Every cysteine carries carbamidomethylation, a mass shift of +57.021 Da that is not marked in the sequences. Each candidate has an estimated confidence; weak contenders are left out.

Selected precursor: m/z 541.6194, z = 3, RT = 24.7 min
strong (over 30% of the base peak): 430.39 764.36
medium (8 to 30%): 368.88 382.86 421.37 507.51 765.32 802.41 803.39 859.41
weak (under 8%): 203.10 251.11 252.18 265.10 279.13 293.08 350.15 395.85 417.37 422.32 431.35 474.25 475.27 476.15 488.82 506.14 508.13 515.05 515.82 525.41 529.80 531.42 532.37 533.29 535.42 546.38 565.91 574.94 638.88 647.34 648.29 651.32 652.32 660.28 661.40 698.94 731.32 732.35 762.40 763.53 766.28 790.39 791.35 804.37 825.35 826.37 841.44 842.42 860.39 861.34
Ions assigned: 475.27 is y4, 647.34 is y6 +TA, 762.40 is y7 +D, 859.41 is y8 +P, 430.39 is y8^2+, 350.15 is b3 +IVH, 651.32 is b6 +GDE, 764.36 is b7 +I, 382.86 is b7^2+, 488.82 is b9^2+ +PD, 574.94 is b11^2+ +TA, 841.44 is y8-18, 421.37 is y8-18^2+, 476.15 is y4 13C, 648.29 is y6 13C, 652.32 is b6 13C, 765.32 is b7 13C, 860.39 is y8 13C
Best hit: IVHGDEIPDTATNLK, secure
Modified residues: none
Formula: C70H115N19O25
Mass error: +3.2 ppm
Matched intensity: 64%
Backbone bonds with an ion: 6 of 14
Order not shown by the fragments: I1-H3, G4-E6, T10-A11, T12-K15

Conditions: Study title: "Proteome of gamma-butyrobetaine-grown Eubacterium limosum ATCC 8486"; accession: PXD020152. Origin (species): Eubacterium limosum. Conditions of this sample: strain: ATCC 8486; genome: CP019962.1; material: cells; treatment: gamma-butyrobetaine as growth substrate; dose: 50 mM; medium: defined anaerobic low salt medium. Protease used: trypsin. Data were collected on Orbitrap Fusion. Fragment masses are of low resolution, good to about 0.5 m/z.